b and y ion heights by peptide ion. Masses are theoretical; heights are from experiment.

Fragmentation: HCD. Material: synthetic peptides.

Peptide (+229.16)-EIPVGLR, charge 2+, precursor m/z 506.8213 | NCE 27
175.12/100% y(1),
271.18/14% y(5)++,
345.22/5% y(3),
359.21/40% b(1),
472.30/62% b(2),
541.35/48% y(5),
654.43/32% y(6),
668.42/39% b(4),
725.44/49% b(5),
838.52/46% b(6)

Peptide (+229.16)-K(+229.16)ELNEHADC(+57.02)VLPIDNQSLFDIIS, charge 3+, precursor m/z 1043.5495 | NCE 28
219.13/4% y(2),
536.82/1% b(5)++,
605.35/4% b(6)++,
640.87/4% b(7)++,
698.39/9% b(8)++,
778.40/8% b(9)++,
827.93/28% b(10)++,
884.48/100% b(11)++,
989.55/12% b(13)++,
1047.06/10% b(14)++,
1104.08/4% b(15)++,
1168.11/6% b(16)++,
1211.63/2% b(17)++,
1268.17/3% b(18)++,
1341.70/2% b(19)++,
1361.69/2% y(12),
1455.76/1% b(21)++

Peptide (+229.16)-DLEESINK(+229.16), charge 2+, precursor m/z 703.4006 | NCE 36
345.20/100% b(1),
376.28/45% y(1),
458.28/36% b(2),
490.32/69% y(2),
587.32/73% b(3),
603.40/26% y(3),
690.43/59% y(4),
716.37/72% b(4),
803.40/70% b(5),
819.48/43% y(5),
916.48/38% b(6),
948.52/43% y(6),
1030.53/26% b(7),
1061.60/44% y(7)

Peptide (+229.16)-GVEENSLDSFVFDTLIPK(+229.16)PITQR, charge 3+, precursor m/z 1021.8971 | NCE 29
175.12/6% y(1),
386.26/6% b(2),
404.23/3% y(3),
515.30/6% b(3),
534.84/34% y(7)++,
591.38/9% y(8)++,
614.36/12% y(5),
644.35/6% b(4),
698.45/31% y(10)++,
758.39/6% b(5),
829.50/6% y(12)++,
845.42/9% b(6),
958.50/9% b(7),
996.08/9% y(15)++,
1068.67/100% y(7),
1073.53/22% b(8),
1160.56/12% b(9),
1181.76/19% y(8),
1225.66/6% b(18)++,
1294.84/6% y(9),
1307.63/16% b(10),
1395.89/6% y(10),
1406.70/16% b(11),
1510.92/6% y(11),
1657.98/9% y(12),
1668.80/9% b(13)

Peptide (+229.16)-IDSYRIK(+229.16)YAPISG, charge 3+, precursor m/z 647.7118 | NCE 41
163.07/49% y(2),
276.16/7% y(3),
343.25/32% b(1),
373.21/27% y(4),
432.74/22% b(5)++,
444.25/5% y(5),
458.28/100% b(2),
489.28/5% b(6)++,
545.31/43% b(3),
667.91/12% b(7)++,
698.91/5% y(10)++,
708.38/20% b(4),
742.43/25% y(11)++,
749.45/17% b(8)++,
784.96/12% b(9)++,
833.49/4% b(10)++,
864.48/4% b(5),
977.56/8% b(6)

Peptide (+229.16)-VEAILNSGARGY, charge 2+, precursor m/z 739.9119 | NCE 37
182.08/9% y(1),
239.10/7% y(2),
329.24/51% b(1),
458.28/62% b(2),
523.26/5% y(5),
529.32/76% b(3),
610.29/16% y(6),
620.86/22% b(10)++,
642.40/100% b(4),
649.37/8% b(11)++,
724.34/23% y(7),
755.49/56% b(5),
837.42/36% y(8),
869.53/27% b(6),
950.51/26% y(9),
956.56/11% b(7),
1013.58/17% b(8),
1021.54/64% y(10),
1084.62/14% b(9),
1150.59/81% y(11)

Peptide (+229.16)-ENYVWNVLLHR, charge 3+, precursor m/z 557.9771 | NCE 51
175.12/36% y(1),
312.18/10% y(2),
359.21/47% b(1),
376.23/1% y(6)++,
425.26/10% y(3),
473.26/100% b(2),
538.35/10% y(4),
636.32/42% b(3),
637.41/3% y(5),
735.39/12% b(4),
751.46/4% y(6),
921.47/1% b(5),
937.54/1% y(7)

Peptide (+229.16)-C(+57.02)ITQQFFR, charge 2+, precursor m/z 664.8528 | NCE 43
175.12/93% y(1),
322.19/16% y(2),
390.20/100% b(1),
469.26/12% y(3),
470.26/2% y(7)++,
503.28/50% b(2),
597.31/8% y(4),
604.33/41% b(3),
725.37/6% y(5),
732.39/37% b(4),
826.42/11% y(6),
860.45/25% b(5),
939.50/12% y(7),
1007.52/3% b(6)

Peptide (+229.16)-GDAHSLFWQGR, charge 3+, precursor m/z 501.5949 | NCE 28
175.12/4% y(1),
232.14/5% y(2),
273.64/1% y(4)++,
305.66/74% b(4)++,
347.18/4% y(5)++,
349.18/100% b(5)++,
360.20/14% y(3),
402.22/53% b(2),
405.72/29% b(6)++,
447.24/1% y(7)++,
473.26/55% b(3),
479.25/17% b(7)++,
515.76/5% y(8)++,
546.28/50% y(4),
551.28/20% y(9)++,
572.29/2% b(8)++,
610.31/11% b(4),
636.32/3% b(9)++,
664.83/2% b(10)++,
693.35/67% y(5),
697.35/3% b(5),
806.43/29% y(6),
810.43/1% b(6),
893.46/41% y(7),
957.50/1% b(7)